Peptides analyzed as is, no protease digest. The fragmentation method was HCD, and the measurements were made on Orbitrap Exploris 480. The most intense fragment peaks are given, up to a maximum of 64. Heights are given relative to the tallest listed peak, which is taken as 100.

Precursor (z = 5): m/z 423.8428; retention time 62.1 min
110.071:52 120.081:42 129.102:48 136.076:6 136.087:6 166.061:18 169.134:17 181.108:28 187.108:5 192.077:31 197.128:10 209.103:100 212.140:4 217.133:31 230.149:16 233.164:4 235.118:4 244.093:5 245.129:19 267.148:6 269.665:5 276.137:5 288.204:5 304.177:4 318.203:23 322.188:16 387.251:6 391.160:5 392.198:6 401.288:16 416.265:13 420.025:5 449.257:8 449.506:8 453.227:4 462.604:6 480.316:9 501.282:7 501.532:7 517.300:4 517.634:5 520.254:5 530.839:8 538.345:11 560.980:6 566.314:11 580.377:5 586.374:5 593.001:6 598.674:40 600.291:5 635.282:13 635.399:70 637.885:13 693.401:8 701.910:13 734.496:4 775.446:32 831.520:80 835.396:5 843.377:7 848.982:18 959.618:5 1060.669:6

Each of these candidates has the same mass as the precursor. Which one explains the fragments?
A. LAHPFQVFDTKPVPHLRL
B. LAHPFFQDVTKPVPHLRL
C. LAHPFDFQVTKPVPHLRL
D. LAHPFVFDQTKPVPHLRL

The answer is LAHPFFQDVTKPVPHLRL, option B. Number of matched b and y ions: 17 for A, 21 for B, 19 for C and 17 for D.

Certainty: very high, 99%
Interpreted peaks: Imm-H 110.071, Imm-F 120.081, int PV-CO 169.134, int AH-CO 181.108, int PV 197.128, int AH 209.103, int TK-H2O 212.140, int PF-CO 217.133, int TK 230.149, int HP 235.118, int QD 244.093, int PF 245.129, int FQ 276.137, y2 288.204, b3-H2O 304.177, y5(2+) 318.203, b3 322.188, y10(3+) 387.251, int FQD 391.160, int PFF 392.198, y3 401.288, y7(2+) 416.265, int AHPF 453.227, y8(2+) 480.316, y13(3+) 517.300, y13(3+) isotope 517.634, int PFFQ 520.254, y9(2+) 530.839, y4 538.345, b5 566.314, y10(2+) 580.377, y15(3+) 598.674, int PFFQD 635.282, y5 635.399, y11(2+) 637.885, y12-NH3(2+) 693.401, y12(2+) 701.910, y13(2+) 775.446, y7 831.520, y14(2+) 848.982, y8 959.618, y9 1060.669